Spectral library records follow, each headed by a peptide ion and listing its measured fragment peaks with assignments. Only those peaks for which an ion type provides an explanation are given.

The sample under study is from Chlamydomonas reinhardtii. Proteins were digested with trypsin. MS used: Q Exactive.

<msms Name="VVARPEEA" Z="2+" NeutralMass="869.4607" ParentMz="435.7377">
<mz>70.066 72.081 84.045 90.055 102.056 171.149 199.144 201.087 227.102 228.146 327.214 356.146 426.283 445.192 454.239 672.331 771.394 781.415</mz>
<I>1 100 1 8 2 73 17 5 1 3 2 2 2 3 2 15 2 1</I>
<ann>"imm P" "imm V" "imm E-H2O" "y1+" "imm E" "a2+" "b2+" "y2-H2O+" "internal PE" "internal AR" "internal VAR" "internal PEE" "b4+" "y4+" "internal ARPE" "y6+" "y7+" "b7+"</ann>
</msms>
Estimated confidence: 95%